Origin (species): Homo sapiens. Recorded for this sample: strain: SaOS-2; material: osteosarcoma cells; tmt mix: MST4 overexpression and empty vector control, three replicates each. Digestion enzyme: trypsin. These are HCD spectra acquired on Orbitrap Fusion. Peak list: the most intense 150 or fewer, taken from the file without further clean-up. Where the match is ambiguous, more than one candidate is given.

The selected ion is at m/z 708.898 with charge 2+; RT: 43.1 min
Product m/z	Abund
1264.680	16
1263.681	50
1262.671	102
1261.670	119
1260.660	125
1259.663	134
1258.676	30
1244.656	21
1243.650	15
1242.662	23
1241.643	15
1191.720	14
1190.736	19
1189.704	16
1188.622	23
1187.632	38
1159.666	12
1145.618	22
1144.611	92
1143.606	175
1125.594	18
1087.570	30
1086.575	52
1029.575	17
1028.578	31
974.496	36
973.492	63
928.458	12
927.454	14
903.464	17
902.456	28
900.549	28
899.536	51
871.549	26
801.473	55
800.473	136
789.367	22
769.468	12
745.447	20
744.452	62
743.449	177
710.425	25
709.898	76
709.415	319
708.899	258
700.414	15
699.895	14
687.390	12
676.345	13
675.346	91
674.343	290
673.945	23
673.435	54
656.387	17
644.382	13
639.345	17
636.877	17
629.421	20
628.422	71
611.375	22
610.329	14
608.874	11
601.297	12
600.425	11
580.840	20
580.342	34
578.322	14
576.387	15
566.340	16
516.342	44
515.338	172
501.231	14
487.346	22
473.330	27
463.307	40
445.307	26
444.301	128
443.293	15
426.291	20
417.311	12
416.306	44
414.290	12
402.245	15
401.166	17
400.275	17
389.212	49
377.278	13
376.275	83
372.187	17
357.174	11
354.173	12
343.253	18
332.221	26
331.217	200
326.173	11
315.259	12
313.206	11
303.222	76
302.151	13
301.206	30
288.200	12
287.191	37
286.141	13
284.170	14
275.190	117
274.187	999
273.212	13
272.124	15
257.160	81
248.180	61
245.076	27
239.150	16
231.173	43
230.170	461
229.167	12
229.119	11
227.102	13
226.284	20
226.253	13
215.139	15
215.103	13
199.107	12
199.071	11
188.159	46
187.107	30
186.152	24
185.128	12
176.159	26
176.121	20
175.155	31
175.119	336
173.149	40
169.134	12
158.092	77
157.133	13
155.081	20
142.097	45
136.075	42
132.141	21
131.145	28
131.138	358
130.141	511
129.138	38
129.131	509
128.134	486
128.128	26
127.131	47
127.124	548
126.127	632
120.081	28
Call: [+229.1629]-TIALN[+0.9840]GVEDVR
How sure: high
PTMs: a TMT 6/10/11-plex tag on the N-terminus and deamidation on N5
Formula: C58[13C]4H106N15[15N]O21
Calculated monoisotopic mass: 1415.7823 Da
Bonds covered: 10 of 10
From protein: Mitochondrial import inner membrane translocase subunit TIM50 (TIMM50, Q3ZCQ8)
Taxon: Homo sapiens
Neutral mass: 1415.781 Da
What each peak is:
m/z 175.12: y1
m/z 274.19: y2
m/z 389.21: y3
m/z 674.34: y6
m/z 789.37: y7
m/z 902.46: y8
m/z 973.49: y9
m/z 1086.58: y10
m/z 331.22: b1
m/z 444.30: b2
m/z 515.34: b3
m/z 628.42: b4
m/z 743.45: b5
m/z 800.47: b6
m/z 899.54: b7
m/z 1028.58: b8
m/z 1143.61: b9
m/z 158.09: y1-NH3
m/z 257.16: y2-NH3
m/z 372.19: y3-NH3
m/z 501.23: y4-NH3
m/z 426.29: b2-H2O
m/z 1125.59: b9-H2O
m/z 303.22: a1
m/z 416.31: a2
m/z 487.35: a3
m/z 600.43: a4
m/z 871.55: a7
m/z 699.90: p-H2O++
m/z 708.90: p++
m/z 157.13: internal IA-CO
m/z 185.13: internal IA
m/z 187.11: internal DV-CO
m/z 215.10: internal DV
m/z 229.12: internal LN[+0.9840]
m/z 245.08: internal ED
m/z 272.12: internal N[+0.9840]GV
m/z 286.14: internal LN[+0.9840]G
m/z 357.17: internal ALN[+0.9840]G
m/z 401.17: internal N[+0.9840]GVE
m/z 230.17: cleaved tag
m/z 126.13: tag reporter
m/z 127.12: tag reporter
m/z 127.13: tag reporter
m/z 128.13: tag reporter
m/z 128.13: tag reporter
m/z 129.13: tag reporter
m/z 129.14: tag reporter
m/z 130.14: tag reporter
m/z 131.14: tag reporter
m/z 131.15: tag reporter
m/z 132.14: tag reporter 13C
m/z 176.12: y1 13C
m/z 231.17: cleaved tag 13C
m/z 275.19: y2 13C
m/z 332.22: b1 13C
m/z 417.31: a2 13C
m/z 445.31: b2 13C
m/z 516.34: b3 13C
m/z 629.42: b4 13C
m/z 675.35: y6 13C
m/z 676.35: y6 13C2
m/z 744.45: b5 13C
m/z 801.47: b6 13C
m/z 903.46: y8 13C
m/z 974.50: y9 13C
m/z 1029.58: b8 13C
m/z 1087.57: y10 13C
m/z 1144.61: b9 13C
m/z 1145.62: b9 13C2